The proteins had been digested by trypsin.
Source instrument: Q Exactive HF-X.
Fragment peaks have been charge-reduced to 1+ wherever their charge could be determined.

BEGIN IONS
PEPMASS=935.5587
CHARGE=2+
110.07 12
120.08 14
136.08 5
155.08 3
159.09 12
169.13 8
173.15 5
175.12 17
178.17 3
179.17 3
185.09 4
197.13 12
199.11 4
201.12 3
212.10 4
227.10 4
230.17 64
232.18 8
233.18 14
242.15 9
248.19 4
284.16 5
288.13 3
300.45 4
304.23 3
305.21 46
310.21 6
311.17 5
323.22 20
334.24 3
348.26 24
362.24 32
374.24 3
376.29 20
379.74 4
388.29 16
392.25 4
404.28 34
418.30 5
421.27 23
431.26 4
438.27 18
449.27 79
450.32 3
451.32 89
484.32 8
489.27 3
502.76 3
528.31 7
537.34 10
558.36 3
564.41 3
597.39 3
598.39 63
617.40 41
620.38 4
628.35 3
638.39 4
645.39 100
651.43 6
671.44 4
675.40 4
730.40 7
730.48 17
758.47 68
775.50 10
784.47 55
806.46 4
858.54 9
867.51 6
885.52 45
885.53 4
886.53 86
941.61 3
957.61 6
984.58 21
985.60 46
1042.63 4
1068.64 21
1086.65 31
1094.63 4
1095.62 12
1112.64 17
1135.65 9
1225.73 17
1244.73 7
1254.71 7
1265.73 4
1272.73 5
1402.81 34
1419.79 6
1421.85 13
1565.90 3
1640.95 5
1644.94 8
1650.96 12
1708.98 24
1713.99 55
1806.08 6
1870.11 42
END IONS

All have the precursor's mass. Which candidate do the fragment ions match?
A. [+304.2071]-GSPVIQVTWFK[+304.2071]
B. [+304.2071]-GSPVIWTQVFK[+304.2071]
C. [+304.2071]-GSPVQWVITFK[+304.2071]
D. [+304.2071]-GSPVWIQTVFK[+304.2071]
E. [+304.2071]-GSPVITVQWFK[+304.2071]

A = [+304.2071]-GSPVIQVTWFK[+304.2071].

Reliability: 99%
Labelled peaks:
  120.08 immonium F
  159.09 immonium W
  169.13 internal-PV-CO
  185.09 internal-SP
  197.13 internal-PV
  201.12 internal-VT
  242.15 internal-IQ
  284.16 internal-SPV
  288.13 internal-TW
  305.21 intact tag
  310.21 internal-PVI
  334.24 a1
  362.24 b1
  421.27 a2
  431.26 b2-H2O
  438.27 internal-PVIQ
  449.27 b2
  451.32 y1
  528.31 b3-H2O
  537.34 internal-PVIQV
  598.39 y2
  617.40 a4
  638.39 internal-PVIQVT
  645.39 b4
  730.48 a5
  758.47 b5
  784.47 y3
  858.54 a6
  867.51 y4-H2O
  885.52 y4
  886.53 b6
  957.61 a7
  984.58 y5
  985.60 b7
  1068.64 b8-H2O
  1086.65 b8
  1094.63 y6-H2O
  1095.62 y6-NH3
  1112.64 y6
  1225.73 y7
  1244.73 a9
  1254.71 b9-H2O
  1272.73 b9
  1419.79 b10
  1421.85 y9
  1870.11 p